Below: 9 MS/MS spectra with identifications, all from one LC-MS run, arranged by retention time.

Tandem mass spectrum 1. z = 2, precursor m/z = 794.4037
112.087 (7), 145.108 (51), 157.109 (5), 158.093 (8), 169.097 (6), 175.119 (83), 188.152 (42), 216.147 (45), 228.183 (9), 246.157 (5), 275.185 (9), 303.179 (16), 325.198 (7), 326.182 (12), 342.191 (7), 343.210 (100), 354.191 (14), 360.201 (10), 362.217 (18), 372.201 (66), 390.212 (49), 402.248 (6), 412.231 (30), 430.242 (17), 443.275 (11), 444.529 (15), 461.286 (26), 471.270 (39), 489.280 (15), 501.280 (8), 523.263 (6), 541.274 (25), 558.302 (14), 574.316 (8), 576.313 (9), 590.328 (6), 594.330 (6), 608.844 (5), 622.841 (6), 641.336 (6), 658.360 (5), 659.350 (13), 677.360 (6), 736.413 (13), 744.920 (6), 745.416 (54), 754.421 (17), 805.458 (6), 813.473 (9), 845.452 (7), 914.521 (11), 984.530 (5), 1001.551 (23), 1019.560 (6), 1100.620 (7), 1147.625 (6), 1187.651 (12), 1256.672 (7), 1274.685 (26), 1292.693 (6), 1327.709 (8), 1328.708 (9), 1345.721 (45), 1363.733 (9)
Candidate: [+144.1021]-ASSVSTK[+144.1021]ES[+79.9663]PAR
Probability: 99%
PTMs: an iTRAQ 4-plex tag on the N-terminus, an iTRAQ 4-plex tag on K7 and phosphorylation on S9
Observed mass: 1586.793 Da
Residues whose order the peaks leave open: K7-S9
Marked peaks:
343.210 y3
175.119 y1
372.201 b3-H2O
745.416 precursor-H3PO4²⁺
145.108 intact tag
390.212 b3
216.147 b1
188.152 a1
471.270 b4-H2O
412.231 y4-H3PO4
1274.685 y11-H3PO4
461.286 a4
541.274 y5-H3PO4
1001.551 y8-H3PO4
362.217 a3
303.179 b2
489.280 b4
558.302 b5-H2O
659.350 b6-H2O
326.182 y3-NH3
1187.651 y10-H3PO4
914.521 y7-H3PO4
813.473 y6-H3PO4
576.313 b5
275.185 a2
574.316 b9-H3PO4²⁺
501.280 y8-H3PO4²⁺
158.093 y1-NH3
112.087 imm R-NH3
1100.620 y9-H3PO4
325.198 y3-H2O
402.248 int(K[+144.1021]E)
169.097 int(PA)
590.328 int(STK[+144.1021]E)
622.841 b10-H3PO4²⁺
594.330 y10-H3PO4²⁺
677.360 b6
1147.625 b9-H3PO4
246.157 y2
157.109 y1-H2O
658.360 b11-H3PO4²⁺

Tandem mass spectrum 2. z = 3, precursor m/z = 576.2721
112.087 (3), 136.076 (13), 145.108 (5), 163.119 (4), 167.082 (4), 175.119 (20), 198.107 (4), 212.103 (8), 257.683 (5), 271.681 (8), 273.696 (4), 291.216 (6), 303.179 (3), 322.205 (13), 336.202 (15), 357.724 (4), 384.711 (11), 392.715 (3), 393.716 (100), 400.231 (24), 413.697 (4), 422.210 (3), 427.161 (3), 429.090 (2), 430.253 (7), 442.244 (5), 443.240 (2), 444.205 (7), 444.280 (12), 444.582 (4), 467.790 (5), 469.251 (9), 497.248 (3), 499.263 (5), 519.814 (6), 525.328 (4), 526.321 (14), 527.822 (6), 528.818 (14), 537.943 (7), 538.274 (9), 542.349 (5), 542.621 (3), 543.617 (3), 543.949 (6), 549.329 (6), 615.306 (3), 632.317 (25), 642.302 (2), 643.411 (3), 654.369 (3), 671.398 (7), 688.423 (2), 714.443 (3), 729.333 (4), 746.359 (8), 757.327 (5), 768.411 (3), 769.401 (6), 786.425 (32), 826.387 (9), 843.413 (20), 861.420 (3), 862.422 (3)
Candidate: [+144.1021]-RLQEDPNYS[+79.9663]PQR
Probability: 99%
PTMs: an iTRAQ 4-plex tag on the N-terminus and phosphorylation on S9
Observed mass: 1725.794 Da
Residues whose order the peaks leave open: R1-Q3, Y8-S9
Marked peaks:
393.716 b5²⁺
786.425 b5
632.317 y5-H3PO4
400.231 y3
843.413 y7-H3PO4
175.119 y1
336.202 b4²⁺
136.076 imm Y
384.711 b5-H2O²⁺
469.251 y4-H3PO4
746.359 y6-H3PO4
271.681 b3²⁺
212.103 int(PN)
671.398 b4
543.949 precursor-H3PO4³⁺ iso1
769.401 b5-NH3
499.263 b7²⁺
442.244 b6²⁺
145.108 intact tag
542.349 b3
525.328 b3-NH3
543.617 precursor-H3PO4³⁺
422.210 y7-H3PO4²⁺
112.087 imm R-NH3
654.369 b4-NH3
303.179 y2
643.411 a4
768.411 b5-H2O
615.306 b9-H3PO4²⁺

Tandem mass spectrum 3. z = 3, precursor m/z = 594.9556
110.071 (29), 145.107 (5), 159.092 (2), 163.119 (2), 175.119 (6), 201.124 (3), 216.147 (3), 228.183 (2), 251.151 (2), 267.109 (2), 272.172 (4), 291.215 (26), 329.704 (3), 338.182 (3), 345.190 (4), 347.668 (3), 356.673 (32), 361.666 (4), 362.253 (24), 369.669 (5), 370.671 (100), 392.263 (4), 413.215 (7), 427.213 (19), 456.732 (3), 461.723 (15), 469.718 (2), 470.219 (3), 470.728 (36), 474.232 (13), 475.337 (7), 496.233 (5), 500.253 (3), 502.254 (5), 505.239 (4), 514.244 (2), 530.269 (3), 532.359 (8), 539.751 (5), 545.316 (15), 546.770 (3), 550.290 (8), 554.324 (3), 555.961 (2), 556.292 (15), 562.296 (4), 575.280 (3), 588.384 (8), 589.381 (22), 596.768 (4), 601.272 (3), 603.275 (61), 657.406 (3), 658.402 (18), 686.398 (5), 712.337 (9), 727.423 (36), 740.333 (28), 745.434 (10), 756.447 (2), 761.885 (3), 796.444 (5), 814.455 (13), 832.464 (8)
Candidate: [+144.1021]-AEEEHLSSS[+79.9663]GGLAK[+144.1021]
Probability: 85%
Other candidates: [+144.1021]-AEEEHLS[+79.9663]SSGGLAK[+144.1021] (5%); [+144.1021]-AEEEHLSS[+79.9663]SGGLAK[+144.1021] (5%)
The fragments leave the site open.
PTMs: an iTRAQ 4-plex tag on the N-terminus, phosphorylation on S9 and an iTRAQ 4-plex tag on K14
Observed mass: 1781.845 Da
Residues whose order the peaks leave open: none
Marked peaks, assuming the first:
370.671 b5²⁺
603.275 b4
470.728 b7²⁺
110.071 imm H
740.333 b5
291.215 y1
362.253 y2
589.381 y5
427.213 b6²⁺
658.402 y6-H3PO4
461.723 b7-H2O²⁺
474.232 b3
745.434 y7-H3PO4
712.337 a5
832.464 y8-H3PO4
532.359 y4
475.337 y3
145.107 intact tag
562.296 precursor-H3PO4³⁺
361.666 b5-H2O²⁺
505.239 b8-H2O²⁺
345.190 b2
575.280 a4
201.124 int(LS)
329.704 y6-H3PO4²⁺
338.182 int(HLS)
216.147 b1
251.151 int(HL)
267.109 int(EH)
514.244 b8²⁺

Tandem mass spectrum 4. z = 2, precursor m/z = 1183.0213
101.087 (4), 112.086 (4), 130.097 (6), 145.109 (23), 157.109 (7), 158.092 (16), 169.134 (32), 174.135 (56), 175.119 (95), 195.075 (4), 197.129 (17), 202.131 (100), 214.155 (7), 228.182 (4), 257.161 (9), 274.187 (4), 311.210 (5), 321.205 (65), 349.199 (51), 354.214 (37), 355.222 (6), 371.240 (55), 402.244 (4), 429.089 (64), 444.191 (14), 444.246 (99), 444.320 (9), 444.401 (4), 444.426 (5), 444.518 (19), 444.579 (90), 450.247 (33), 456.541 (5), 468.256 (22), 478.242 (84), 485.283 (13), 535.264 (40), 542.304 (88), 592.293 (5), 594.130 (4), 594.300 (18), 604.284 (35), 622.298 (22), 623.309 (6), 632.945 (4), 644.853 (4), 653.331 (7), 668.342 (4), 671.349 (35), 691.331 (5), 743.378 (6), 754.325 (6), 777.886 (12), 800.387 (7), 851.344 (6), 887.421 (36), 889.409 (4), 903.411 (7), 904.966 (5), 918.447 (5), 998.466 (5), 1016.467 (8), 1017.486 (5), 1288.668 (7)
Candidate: [+144.1021]-GFEGSC[+57.0215]S[+79.9663]QK[+144.1021]ESEEGNPVR
Probability: 95%
PTMs: an iTRAQ 4-plex tag on the N-terminus, carbamidomethylation on C6, phosphorylation on S7 and an iTRAQ 4-plex tag on K9
Observed mass: 2364.028 Da
Residues whose order the peaks leave open: C6-Q8
Marked peaks:
202.131 b1
175.119 y1
542.304 y5
478.242 b3
321.205 a2
174.135 a1
371.240 y3
349.199 b2
535.264 b4
354.214 y3-NH3
887.421 y8
671.349 y6
604.284 b5-H2O
450.247 a3
169.134 int(PV-CO)
145.109 intact tag
622.298 b5
468.256 y4-NH3
594.300 a5
197.129 int(PV)
158.092 y1-NH3
485.283 y4
257.161 y2-NH3
1016.467 y9
653.331 y6-H2O
157.109 y1-H2O
800.387 y7
1288.668 y10
623.309 b5 iso1
355.222 y3-NH3 iso1
743.378 y12-H3PO4²⁺
851.344 b7-H3PO4
1017.486 y9 iso1
274.187 y2
112.086 imm R-NH3
402.244 int(K[+144.1021]E)

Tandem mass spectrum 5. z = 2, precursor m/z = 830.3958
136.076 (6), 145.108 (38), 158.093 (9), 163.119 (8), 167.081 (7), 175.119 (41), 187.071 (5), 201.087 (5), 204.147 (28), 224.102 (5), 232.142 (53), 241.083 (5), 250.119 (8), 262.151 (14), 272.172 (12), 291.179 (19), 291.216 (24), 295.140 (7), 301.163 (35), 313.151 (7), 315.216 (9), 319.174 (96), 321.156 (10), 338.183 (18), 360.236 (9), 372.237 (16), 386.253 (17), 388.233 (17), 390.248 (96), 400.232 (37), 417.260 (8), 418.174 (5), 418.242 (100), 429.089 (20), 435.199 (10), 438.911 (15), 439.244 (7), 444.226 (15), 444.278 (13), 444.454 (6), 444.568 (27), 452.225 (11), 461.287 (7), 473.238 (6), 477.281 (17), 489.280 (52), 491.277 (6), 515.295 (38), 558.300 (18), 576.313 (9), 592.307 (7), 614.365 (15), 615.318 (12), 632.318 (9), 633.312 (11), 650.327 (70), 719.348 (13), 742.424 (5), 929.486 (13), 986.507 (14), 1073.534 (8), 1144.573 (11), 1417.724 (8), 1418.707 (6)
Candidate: [+144.1021]-SSVASGPIS[+79.9663]PTNYR
Probability: 98%
PTMs: an iTRAQ 4-plex tag on the N-terminus and phosphorylation on S9
Observed mass: 1658.777 Da
Residues whose order the peaks leave open: G6-S9, P10-T11
Marked peaks:
418.242 b3
390.248 a3
319.174 b2
650.327 y5
232.142 b1
489.280 b4
175.119 y1
145.108 intact tag
400.232 b3-H2O
301.163 b2-H2O
204.147 a1
291.179 a2
338.183 y2
558.300 b5-H2O
986.507 y9-H3PO4
929.486 y8-H3PO4
719.348 y6-H3PO4
615.318 b6-H2O
452.225 y3
1144.573 y11-H3PO4
321.156 y2-NH3
435.199 y3-NH3
158.093 y1-NH3
632.318 y5-H2O
576.313 b5
1073.534 y10-H3PO4
313.151 int(PTN)
461.287 a4
295.140 int(PTN-H2O)
136.076 imm Y

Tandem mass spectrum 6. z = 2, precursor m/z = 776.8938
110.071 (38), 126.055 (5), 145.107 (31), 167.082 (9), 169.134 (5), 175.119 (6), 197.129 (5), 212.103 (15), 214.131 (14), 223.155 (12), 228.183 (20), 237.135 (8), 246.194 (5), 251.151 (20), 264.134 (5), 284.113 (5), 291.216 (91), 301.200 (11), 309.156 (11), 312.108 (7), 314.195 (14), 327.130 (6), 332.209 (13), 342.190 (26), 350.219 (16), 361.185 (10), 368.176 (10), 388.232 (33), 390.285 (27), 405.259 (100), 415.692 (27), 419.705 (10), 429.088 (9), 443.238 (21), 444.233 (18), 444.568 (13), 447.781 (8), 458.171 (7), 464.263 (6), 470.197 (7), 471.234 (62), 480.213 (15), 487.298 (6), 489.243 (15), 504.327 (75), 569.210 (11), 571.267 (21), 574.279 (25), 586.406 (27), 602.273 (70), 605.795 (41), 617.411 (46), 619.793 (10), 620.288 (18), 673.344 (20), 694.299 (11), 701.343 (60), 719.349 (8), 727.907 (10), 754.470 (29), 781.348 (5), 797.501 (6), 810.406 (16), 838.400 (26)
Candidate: [+144.1021]-S[+79.9663]QEMVHLVNK[+144.1021]
Probability: 99%
PTMs: an iTRAQ 4-plex tag on the N-terminus, phosphorylation on S1 and an iTRAQ 4-plex tag on K10
Observed mass: 1551.773 Da
Residues whose order the peaks leave open: Q2-E3, M4-V5
Marked peaks:
405.259 y2
291.216 y1
504.327 y3
602.273 b4-H3PO4
471.234 b3-H3PO4
701.343 b5-H3PO4
617.411 y4
110.071 imm H
388.232 y2-NH3
145.107 intact tag
754.470 y5
838.400 b6-H3PO4
342.190 b2-H3PO4
251.151 int(HL)
350.219 int(VHL)
223.155 int(HL-CO)
569.210 b3
419.705 b6-H3PO4²⁺
727.907 precursor-H3PO4²⁺
368.176 int(MVH)
237.135 int(VH)
312.108 b1
487.298 y3-NH3
464.263 int(HLVN)
284.113 a1

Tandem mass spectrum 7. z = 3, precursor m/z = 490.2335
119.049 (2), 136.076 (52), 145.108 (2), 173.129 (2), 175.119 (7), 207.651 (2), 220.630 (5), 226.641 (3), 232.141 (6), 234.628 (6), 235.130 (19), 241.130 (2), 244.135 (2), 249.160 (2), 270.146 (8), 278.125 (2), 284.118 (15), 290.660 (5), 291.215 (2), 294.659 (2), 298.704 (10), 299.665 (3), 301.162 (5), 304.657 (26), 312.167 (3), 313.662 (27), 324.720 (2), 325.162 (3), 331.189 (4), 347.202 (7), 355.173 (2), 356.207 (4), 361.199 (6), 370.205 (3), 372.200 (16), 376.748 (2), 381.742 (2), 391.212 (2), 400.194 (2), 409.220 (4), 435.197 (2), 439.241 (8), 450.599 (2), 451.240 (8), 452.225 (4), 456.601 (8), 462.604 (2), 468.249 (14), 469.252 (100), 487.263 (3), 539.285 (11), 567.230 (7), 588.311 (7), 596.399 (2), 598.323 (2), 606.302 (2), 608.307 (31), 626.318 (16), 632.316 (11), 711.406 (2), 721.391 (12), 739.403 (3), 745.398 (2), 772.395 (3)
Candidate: [+144.1021]-WHASLYPAS[+79.9663]GR
Probability: 99%
PTMs: an iTRAQ 4-plex tag on the N-terminus and phosphorylation on S9
Observed mass: 1467.679 Da
Residues whose order the peaks leave open: P7-S9
Marked peaks:
469.252 y5-H3PO4
136.076 imm Y
608.307 b4-H2O
313.662 b4²⁺
304.657 b4-H2O²⁺
235.130 y5-H3PO4²⁺
372.200 y4-H3PO4
626.318 b4
284.118 y5²⁺
468.249 b2
721.391 b5-H2O
632.316 y6-H3PO4
539.285 b3
270.146 b3²⁺
175.119 y1
567.230 y5
234.628 b2²⁺
232.141 y2
361.199 b5-H2O²⁺
301.162 y3-H3PO4
409.220 int(HASL)
331.189 b1
370.205 b5²⁺
739.403 b5
745.398 y7-H3PO4
145.108 intact tag
711.406 a5
598.323 a4

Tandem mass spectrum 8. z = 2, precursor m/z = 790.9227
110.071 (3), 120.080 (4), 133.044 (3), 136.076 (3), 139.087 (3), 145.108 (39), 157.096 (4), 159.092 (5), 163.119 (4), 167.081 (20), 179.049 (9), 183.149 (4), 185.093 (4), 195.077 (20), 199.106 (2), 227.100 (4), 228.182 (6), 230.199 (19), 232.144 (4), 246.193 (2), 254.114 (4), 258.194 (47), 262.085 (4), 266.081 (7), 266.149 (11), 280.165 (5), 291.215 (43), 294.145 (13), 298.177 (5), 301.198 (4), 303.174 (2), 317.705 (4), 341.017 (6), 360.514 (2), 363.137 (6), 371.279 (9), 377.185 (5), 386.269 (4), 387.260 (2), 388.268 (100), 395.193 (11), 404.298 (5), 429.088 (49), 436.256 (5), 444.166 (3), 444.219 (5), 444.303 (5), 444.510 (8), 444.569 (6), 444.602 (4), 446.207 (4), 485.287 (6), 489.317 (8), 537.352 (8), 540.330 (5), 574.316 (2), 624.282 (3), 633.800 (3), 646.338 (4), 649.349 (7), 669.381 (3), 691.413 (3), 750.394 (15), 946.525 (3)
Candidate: [+144.1021]-LLPS[+79.9663]PVTC[+57.0215]TPK[+144.1021]
Probability: 99%
PTMs: an iTRAQ 4-plex tag on the N-terminus, phosphorylation on S4, carbamidomethylation on C8 and an iTRAQ 4-plex tag on K11
Observed mass: 1579.831 Da
Residues whose order the peaks leave open: P3-S4, P5-V6
Marked peaks:
388.268 y2
258.194 b1
291.215 y1
145.108 intact tag
230.199 a1
750.394 y5
371.279 b2
489.317 y3
537.352 b4-H3PO4
649.349 y4
363.137 int(TC[+57.0215]T)
280.165 int(PVT-H2O)
298.177 int(PVT)
262.085 int(TC[+57.0215])
946.525 y7
133.044 imm C(cam)
199.106 int(TP)

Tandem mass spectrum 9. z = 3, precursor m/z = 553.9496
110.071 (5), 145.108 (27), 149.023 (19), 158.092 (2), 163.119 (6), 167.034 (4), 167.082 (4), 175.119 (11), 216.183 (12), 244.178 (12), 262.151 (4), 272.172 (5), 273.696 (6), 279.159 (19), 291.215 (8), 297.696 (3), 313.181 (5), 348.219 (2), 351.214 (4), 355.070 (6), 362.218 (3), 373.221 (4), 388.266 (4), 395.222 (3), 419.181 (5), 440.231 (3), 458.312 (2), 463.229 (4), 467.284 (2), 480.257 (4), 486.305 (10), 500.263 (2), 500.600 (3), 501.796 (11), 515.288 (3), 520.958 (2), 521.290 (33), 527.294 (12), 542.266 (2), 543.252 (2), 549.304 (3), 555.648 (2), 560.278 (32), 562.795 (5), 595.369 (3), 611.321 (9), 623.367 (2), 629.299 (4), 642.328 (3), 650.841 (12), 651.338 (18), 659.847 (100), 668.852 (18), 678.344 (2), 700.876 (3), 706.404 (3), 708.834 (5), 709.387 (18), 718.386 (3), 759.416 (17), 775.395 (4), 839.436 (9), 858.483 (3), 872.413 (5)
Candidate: [+144.1021]-VPPREPLS[+79.9663]PSNSR
Probability: 99%
PTMs: an iTRAQ 4-plex tag on the N-terminus and phosphorylation on S8
Observed mass: 1658.827 Da
Residues whose order the peaks leave open: P2-R4, P6-L7, S10-N11
Marked peaks:
659.847 y12-H3PO4²⁺
521.290 precursor-H3PO4³⁺
560.278 y5
145.108 intact tag
244.178 b1
216.183 a1
501.796 b8-H3PO4²⁺
175.119 y1
839.436 y8-H3PO4
611.321 y11-H3PO4²⁺
708.834 y12²⁺
562.795 y10-H3PO4²⁺
480.257 int(PPRE)
463.229 y4
629.299 y6-H3PO4
262.151 y2
351.214 int(PPR)
362.218 b5²⁺
297.696 b4²⁺
706.404 b5-NH3
158.092 y1-NH3
543.252 y5-NH3
542.266 y5-H2O
467.284 b7²⁺

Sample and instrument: The sample comes from Homo sapiens. Quantitative phosphoproteomics comparing a metastatic clone of the colorectal cancer cell line HCT116 with its non-metastatic parent clone. Sample details: strain: HCT116; material: cells; extract: IMAC phosphopeptide enrichment; itraq mix: metastatic clone (116, 117) and non-metastatic parent clone (114, 115). The protease used was trypsin. The measurements were made on LTQ Orbitrap Velos.